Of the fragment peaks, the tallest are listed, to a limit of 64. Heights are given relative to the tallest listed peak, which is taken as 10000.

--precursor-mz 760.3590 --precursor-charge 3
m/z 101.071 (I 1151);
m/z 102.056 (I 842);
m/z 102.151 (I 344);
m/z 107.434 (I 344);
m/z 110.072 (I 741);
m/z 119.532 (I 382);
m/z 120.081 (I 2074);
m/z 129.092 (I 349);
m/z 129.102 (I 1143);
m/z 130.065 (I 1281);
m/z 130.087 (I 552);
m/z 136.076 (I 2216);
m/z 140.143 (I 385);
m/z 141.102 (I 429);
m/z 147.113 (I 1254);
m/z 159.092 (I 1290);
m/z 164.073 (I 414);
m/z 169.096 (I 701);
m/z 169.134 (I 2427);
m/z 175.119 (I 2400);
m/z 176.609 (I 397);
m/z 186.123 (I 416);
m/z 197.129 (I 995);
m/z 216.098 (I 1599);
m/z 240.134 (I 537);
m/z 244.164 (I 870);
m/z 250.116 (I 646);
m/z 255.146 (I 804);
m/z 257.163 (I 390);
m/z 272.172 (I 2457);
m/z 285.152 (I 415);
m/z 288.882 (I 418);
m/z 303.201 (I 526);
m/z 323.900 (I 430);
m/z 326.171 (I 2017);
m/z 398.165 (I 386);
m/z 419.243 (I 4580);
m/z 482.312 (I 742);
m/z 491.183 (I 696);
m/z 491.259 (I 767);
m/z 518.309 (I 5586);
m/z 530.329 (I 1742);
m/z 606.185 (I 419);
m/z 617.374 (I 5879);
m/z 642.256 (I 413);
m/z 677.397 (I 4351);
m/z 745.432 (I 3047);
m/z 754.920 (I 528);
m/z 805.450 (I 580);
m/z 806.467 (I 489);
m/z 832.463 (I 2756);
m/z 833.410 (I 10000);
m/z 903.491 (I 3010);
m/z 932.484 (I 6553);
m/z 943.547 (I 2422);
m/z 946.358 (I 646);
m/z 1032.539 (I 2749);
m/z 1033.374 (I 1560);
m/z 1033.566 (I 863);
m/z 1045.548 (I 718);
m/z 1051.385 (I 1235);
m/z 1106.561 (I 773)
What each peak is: 175.119 is y1, 272.172 is y2, 419.243 is y3, 518.309 is y4, 617.374 is y5, 745.432 is y6, 832.463 is y7, 903.491 is y8, 1032.539 is y9, 169.096 is b2, 1051.385 is b9, 255.146 is y2-NH3, 946.358 is b8-H2O, 1033.374 is b9-H2O, 141.102 is a2, 169.134 is int. PV-CO, 197.129 is int. PV, 216.098 is int. SQ, 326.171 is int. PVE, 101.071 is Imm-Q, 102.056 is Imm-E, 120.081 is Imm-F, 136.076 is Imm-Y, 159.092 is Imm-W
Putative IDs:
  APDYDDWTSPVEASQVVFPR (0.99)
Modified residues: none | Theoretical neutral mass: 2278.0542 Da | Precursor mass error: +0.4 ppm | Bonds covered: 11 of 19 | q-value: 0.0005 | Source protein: Asparagine synthetase a, putative (Tb07.27M11.260, Q57WT9) | Residues: 218-237 | Protein's organism: Trypanosoma brucei | Measured neutral mass: 2278.055 Da

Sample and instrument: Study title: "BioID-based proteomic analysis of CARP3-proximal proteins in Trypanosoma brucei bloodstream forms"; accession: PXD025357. Sample origin: Trypanosoma brucei. Sample details: material: cells; time: bloodstream form. Protein digestion was performed with trypsin. MS used: Q Exactive. Note that fragments of known charge are reported as if singly charged.